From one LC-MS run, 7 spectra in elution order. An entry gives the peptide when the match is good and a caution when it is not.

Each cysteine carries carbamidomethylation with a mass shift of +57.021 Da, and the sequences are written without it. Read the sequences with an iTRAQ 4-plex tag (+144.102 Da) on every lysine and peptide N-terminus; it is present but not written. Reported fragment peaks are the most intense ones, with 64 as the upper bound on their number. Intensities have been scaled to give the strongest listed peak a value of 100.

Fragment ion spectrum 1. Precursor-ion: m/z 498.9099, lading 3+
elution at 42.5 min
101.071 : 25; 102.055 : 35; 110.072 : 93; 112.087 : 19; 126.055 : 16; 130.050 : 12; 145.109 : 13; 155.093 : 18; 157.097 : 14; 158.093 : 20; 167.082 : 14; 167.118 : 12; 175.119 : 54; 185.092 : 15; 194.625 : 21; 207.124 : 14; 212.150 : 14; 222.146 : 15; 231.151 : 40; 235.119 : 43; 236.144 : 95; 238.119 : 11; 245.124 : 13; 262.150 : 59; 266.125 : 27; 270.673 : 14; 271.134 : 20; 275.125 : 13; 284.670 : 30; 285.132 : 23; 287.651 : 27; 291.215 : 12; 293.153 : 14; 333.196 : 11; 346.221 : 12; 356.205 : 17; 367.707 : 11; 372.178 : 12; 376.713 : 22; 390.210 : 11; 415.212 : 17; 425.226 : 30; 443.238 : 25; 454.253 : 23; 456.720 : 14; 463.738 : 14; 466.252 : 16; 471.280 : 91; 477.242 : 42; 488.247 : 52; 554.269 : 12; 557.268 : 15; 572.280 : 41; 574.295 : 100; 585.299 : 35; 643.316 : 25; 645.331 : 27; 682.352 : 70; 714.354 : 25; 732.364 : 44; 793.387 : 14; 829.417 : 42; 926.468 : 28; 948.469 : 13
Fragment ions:
- 175.119: y1 +R
- 262.150: y2 +S
- 390.210: y3 +Q
- 477.242: y4 +S
- 574.295: y5 +P
- 287.651: y5^2+
- 645.331: y6 +A
- 732.364: y7 +S
- 829.417: y8 +P
- 415.212: y8^2+
- 926.468: y9 +P
- 463.738: y9^2+
- 194.625: b2^2+ +SR
- 285.132: b3^2+ +T[+79.9663]
- 158.093: y1-NH3
- 245.124: y2-NH3
- 557.268: y5-NH3
- 714.354: y7-H2O
- 471.280: b3-H3PO4
- 236.144: b3-H3PO4^2+
- 284.670: b4-H3PO4^2+
- 333.196: b5-H3PO4^2+
- 376.713: b6-H3PO4^2+
- 466.252: p-H3PO4^3+
- 157.097: internal-PS-CO
- 167.082: internal-PS-H2O
- 185.092: internal-PS
- 101.071: imm(Q)
- 112.087: imm(R-NH3)
- 145.109: intact tag
Candidates:
1) SRT[+79.9663]PPSAPSQSR (probable)
2) S[+79.9663]RTPPSAPSQSR (unlikely)
Calculated mass: 1493.7110 Da
Precursor error: -2.1 ppm
Source protein: Serine/arginine repetitive matrix protein 2 (Srrm2, Q8BTI8)
Location: 2360-2371
Precursor neutral mass: 1493.708 Da
Order taken from the database: S1-R2

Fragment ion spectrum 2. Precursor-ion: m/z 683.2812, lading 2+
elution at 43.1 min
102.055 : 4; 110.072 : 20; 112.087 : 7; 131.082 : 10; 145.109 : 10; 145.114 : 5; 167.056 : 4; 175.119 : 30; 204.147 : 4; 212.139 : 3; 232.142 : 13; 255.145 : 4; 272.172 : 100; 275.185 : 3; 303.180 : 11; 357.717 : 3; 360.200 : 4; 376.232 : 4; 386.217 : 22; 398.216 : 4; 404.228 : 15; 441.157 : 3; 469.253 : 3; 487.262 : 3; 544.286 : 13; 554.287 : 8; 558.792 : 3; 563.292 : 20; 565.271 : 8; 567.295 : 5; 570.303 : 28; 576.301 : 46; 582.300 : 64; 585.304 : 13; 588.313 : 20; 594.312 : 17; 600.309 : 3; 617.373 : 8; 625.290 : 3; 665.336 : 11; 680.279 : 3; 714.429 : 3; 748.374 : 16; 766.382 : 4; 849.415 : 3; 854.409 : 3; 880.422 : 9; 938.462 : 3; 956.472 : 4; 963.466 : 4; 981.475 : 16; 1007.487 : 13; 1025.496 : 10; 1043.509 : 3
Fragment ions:
- 175.119: y1 +R
- 272.172: y2 +P
- 680.279: y6
- 232.142: b1 +S
- 303.180: b2 +A
- 404.228: b3 +T
- 255.145: y2-NH3
- 398.216: y4-H3PO4
- 582.300: y6-H3PO4
- 386.217: b3-H2O
- 487.262: b4-H2O
- 588.313: b5-H3PO4
- 204.147: a1
- 275.185: a2
- 376.232: a3
- 112.087: imm(R-NH3)
- 145.109: intact tag
Candidates:
1) SATTT[+79.9663]PSGS[+79.9663]PR (likely)
2) SATT[+79.9663]TPSGS[+79.9663]PR (unlikely)
3) SAT[+79.9663]TTPSGS[+79.9663]PR (unlikely)
Source protein: AP2-associated protein kinase 1 (Aak1, Q3UHJ0)
Location: 668-678
Precursor neutral mass: 1364.548 Da

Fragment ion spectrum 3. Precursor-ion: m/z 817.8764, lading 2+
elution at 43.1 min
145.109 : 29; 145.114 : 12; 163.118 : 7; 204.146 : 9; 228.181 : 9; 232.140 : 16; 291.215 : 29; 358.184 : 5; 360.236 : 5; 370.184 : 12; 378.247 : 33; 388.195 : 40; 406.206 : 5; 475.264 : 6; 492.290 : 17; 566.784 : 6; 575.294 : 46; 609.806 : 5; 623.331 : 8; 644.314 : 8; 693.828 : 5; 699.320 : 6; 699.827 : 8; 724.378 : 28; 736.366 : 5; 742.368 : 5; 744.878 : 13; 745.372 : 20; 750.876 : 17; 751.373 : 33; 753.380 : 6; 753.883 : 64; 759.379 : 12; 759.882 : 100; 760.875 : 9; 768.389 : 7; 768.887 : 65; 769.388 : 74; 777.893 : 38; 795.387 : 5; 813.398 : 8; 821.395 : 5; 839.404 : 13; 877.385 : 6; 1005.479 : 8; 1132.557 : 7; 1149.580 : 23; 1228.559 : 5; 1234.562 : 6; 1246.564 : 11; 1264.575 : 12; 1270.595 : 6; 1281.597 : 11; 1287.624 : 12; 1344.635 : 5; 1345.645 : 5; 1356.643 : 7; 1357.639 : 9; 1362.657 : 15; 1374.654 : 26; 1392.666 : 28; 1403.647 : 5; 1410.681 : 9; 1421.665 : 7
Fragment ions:
- 291.215: y1 +K
- 378.247: y2 +S
- 492.290: y3 +N
- 623.331: y4 +M
- 724.378: y5 +T
- 839.404: y6 +D
- 1149.580: y9 +PGR
- 575.294: y9^2+
- 232.140: b1 +S
- 360.236: y2-H2O
- 475.264: y3-NH3
- 821.395: y6-H2O
- 1132.557: y9-NH3
- 566.784: y9-NH3^2+
- 609.806: y10-H3PO4^2+
- 388.195: b3-H3PO4
- 813.398: b7-H3PO4
- 1246.564: b11-H3PO4
- 204.146: a1
- 768.887: p-H3PO4^2+
- 145.109: intact tag
- 769.388: p-H3PO4^2+ isotope
Candidates:
1) SSS[+79.9663]PGRDTMNSK (confident)
Calculated mass: 1633.7375 Da
Precursor error: +0.5 ppm
Source protein: Ubiquitin carboxyl-terminal hydrolase 2 (Usp2, O88623)
Location: 264-275
Precursor neutral mass: 1633.738 Da
Order taken from the database: S2-S3, P4-R6

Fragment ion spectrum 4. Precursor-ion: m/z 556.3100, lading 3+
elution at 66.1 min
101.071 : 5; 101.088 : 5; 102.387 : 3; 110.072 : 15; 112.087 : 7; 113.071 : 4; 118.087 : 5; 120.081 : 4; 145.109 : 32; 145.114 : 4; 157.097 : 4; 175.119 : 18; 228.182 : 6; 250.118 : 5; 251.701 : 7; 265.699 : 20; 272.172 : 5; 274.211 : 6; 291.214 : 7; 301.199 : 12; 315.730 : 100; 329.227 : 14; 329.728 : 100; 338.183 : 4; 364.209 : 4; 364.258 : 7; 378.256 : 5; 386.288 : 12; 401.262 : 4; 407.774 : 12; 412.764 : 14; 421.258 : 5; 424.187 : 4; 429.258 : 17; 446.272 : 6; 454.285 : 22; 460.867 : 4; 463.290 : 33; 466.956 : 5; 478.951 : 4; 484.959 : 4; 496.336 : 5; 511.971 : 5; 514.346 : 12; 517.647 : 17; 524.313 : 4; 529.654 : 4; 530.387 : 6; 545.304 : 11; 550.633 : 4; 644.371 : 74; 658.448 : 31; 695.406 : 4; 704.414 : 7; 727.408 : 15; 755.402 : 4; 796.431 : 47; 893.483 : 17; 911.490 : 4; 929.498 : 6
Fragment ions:
- 118.087: y1 +V
- 446.272: y4 +RTA
- 644.371: y6 +PT
- 530.387: b2 +LK
- 265.699: b2^2+
- 658.448: b3 +Q
- 329.728: b3^2+
- 378.256: b4^2+ +P
- 727.408: y7-H3PO4
- 364.209: y7-H3PO4^2+
- 911.490: y9-H3PO4
- 412.764: b5-H2O^2+
- 463.290: b6-H3PO4^2+
- 550.633: p-NH3^3+
- 101.071: imm(Q)
- 112.087: imm(R-NH3)
- 145.109: intact tag
Candidates:
1) LKQPST[+79.9663]PTRTAV (probable)
2) LKQPS[+79.9663]TPTRTAV (unlikely)
Calculated mass: 1665.9059 Da
Precursor error: +1.4 ppm
Source protein: Dual specificity mitogen-activated protein kinase kinase 2 (Map2k2, Q63932)
Location: 390-401
Precursor neutral mass: 1665.908 Da
Order taken from the database: L1-K2, S5-T6, P7-T8, R9-A11

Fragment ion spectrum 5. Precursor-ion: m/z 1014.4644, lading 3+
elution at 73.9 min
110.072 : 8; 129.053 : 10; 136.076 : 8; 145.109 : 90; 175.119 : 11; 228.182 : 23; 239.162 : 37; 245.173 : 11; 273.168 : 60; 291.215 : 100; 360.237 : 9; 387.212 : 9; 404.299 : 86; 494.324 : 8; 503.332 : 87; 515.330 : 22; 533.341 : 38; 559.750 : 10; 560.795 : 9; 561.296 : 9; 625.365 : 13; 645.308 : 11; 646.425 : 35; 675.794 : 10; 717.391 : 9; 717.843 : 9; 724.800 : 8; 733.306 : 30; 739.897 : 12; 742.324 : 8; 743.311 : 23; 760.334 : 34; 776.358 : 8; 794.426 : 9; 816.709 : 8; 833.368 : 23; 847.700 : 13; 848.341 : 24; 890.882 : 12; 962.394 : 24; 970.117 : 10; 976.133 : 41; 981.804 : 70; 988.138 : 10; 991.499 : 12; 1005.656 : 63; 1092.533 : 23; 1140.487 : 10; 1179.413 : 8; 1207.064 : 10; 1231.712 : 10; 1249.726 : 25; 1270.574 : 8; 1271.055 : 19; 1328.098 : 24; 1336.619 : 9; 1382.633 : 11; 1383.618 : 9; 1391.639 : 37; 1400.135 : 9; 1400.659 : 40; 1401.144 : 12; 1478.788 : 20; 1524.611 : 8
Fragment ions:
- 291.215: y1 +K
- 404.299: y2 +L
- 533.341: y3 +E
- 646.425: y4 +I
- 1005.656: y6 +SK
- 503.332: y6^2+
- 1249.726: y8 +ED
- 625.365: y8^2+
- 1478.788: y10 +ND
- 739.897: y10^2+
- 1328.098: y20^2+
- 273.168: b1 +Q
- 387.212: b2 +N
- 645.308: b5 +GSN
- 760.334: b6 +D
- 962.394: b8 +SD
- 559.750: b9^2+ +R
- 515.330: y3-H2O
- 494.324: y6-H2O^2+
- 1231.712: y8-H2O
- 991.499: y14-H3PO4^2+
- 1092.533: y16-H3PO4^2+
- 1207.064: y18-H3PO4^2+
- 742.324: b6-H2O
- 743.311: b6-NH3
- 675.794: b11-H3PO4^2+
- 733.306: b12-H3PO4^2+
- 245.173: a1
- 981.804: p-H3PO4^3+
- 360.237: internal-SK
- 136.076: imm(Y)
- 145.109: intact tag
Candidates:
1) QNGSNDSDRYS[+79.9663]DNDEDSKIELK (confident)
Calculated mass: 3040.3624 Da
Precursor error: +2.9 ppm
Source protein: Lamina-associated polypeptide 2, isoforms beta/delta/epsilon/gamma (Tmpo, Q61029)
Location: 173-194
Precursor neutral mass: 3040.371 Da
Order taken from the database: G3-N5, S7-D8, Y10-D12, N13-D14, E15-D16, S17-K18

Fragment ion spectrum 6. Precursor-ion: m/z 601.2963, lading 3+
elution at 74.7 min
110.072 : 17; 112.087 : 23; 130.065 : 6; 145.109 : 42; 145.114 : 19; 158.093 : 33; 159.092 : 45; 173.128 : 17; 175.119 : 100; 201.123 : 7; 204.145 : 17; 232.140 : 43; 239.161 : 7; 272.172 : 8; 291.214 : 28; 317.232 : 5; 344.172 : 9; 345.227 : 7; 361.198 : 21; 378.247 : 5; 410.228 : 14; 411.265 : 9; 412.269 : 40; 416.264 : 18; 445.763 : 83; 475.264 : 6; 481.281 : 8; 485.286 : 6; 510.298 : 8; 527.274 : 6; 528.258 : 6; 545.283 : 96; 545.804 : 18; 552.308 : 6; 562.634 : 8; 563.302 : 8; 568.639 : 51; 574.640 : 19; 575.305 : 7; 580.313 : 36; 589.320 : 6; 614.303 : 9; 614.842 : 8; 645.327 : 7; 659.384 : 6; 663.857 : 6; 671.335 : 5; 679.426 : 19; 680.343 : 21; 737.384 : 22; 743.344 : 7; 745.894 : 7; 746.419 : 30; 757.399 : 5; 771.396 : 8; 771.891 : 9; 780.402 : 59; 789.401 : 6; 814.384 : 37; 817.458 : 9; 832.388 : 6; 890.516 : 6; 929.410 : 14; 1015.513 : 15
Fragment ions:
- 175.119: y1 +R
- 361.198: y2 +W
- 545.283: y4 +PS
- 232.140: b1 +S
- 345.227: b2 +L
- 416.264: b3 +A
- 890.516: b6 +SKD
- 445.763: b6^2+
- 481.281: b7^2+ +A
- 545.804: b8^2+ +E
- 814.384: b12^2+
- 158.093: y1-NH3
- 344.172: y2-NH3
- 527.274: y4-H2O
- 528.258: y4-NH3
- 614.303: y5-H3PO4
- 743.344: y6-H3PO4
- 929.410: y8-H3PO4
- 680.343: y11-H3PO4^2+
- 485.286: b4-H2O
- 580.313: b9-H3PO4^2+
- 204.145: a1
- 317.232: a2
- 568.639: p-H3PO4^3+
- 475.264: internal-SKD
- 112.087: imm(R-NH3)
- 159.092: imm(W)
- 145.109: intact tag
Candidates:
1) SLASKDAES[+79.9663]PSWR (confident)
Calculated mass: 1800.8651 Da
Precursor error: +1.1 ppm
Source protein: Unconventional myosin-Ic (Myo1c, Q9WTI7)
Location: 400-412
Precursor neutral mass: 1800.867 Da
Order taken from the database: S4-D6, P10-S11

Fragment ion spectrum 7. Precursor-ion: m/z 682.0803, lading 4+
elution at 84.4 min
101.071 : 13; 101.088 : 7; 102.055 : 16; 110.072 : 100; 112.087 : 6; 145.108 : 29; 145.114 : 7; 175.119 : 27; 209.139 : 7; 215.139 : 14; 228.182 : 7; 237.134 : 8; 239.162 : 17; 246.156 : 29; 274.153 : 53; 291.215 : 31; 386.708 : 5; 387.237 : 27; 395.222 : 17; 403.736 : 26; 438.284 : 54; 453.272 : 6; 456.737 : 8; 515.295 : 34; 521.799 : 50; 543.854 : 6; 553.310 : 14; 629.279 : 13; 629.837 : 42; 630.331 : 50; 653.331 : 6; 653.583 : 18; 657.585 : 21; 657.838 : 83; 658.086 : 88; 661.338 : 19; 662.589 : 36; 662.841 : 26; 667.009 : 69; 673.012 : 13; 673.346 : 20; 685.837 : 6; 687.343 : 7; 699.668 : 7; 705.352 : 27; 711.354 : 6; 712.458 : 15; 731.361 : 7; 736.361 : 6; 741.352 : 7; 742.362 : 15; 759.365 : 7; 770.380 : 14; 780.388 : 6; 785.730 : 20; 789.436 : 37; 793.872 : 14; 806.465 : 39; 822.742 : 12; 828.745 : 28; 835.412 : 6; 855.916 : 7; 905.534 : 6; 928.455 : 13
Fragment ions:
- 291.215: y1 +K
- 438.284: y2 +F
- 553.310: y3 +D
- 806.465: y5 +PR
- 403.736: y5^2+
- 905.534: y6 +V
- 453.272: y6^2+
- 521.799: y7^2+ +H
- 629.837: y9^2+ +SE
- 699.668: y16^3+
- 274.153: b1 +E
- 387.237: b2 +I
- 515.295: b3 +Q
- 789.436: y5-NH3
- 395.222: y5-NH3^2+
- 770.380: b6-NH3
- 246.156: a1
- 657.585: p-H3PO4^4+
- 209.139: internal-HV-CO
- 215.139: internal-TL
- 237.134: internal-HV
- 101.071: imm(Q)
- 102.055: imm(E)
- 110.072: imm(H)
- 112.087: imm(R-NH3)
- 145.108: intact tag
Candidates:
1) EIQNGTLRES[+79.9663]DSEHVPRDFK (likely)
2) EIQNGT[+79.9663]LRESDSEHVPRDFK (unlikely)
Source protein: Kinectin (Ktn1, Q61595)
Location: 66-85
Precursor neutral mass: 2724.292 Da

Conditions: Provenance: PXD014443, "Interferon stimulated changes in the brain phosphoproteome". The sample analysed here came from Mus musculus. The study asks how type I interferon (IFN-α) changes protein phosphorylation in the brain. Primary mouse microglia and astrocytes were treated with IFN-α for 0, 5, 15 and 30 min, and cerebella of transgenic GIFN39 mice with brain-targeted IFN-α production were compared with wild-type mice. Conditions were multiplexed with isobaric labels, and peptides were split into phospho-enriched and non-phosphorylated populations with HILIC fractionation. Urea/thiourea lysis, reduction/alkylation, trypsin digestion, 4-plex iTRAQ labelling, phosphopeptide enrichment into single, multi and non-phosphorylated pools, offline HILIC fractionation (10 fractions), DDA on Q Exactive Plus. Sample details: material: primary astrocytes; extract: singly phosphorylated peptides; fraction: 2. Proteolysis was carried out with trypsin.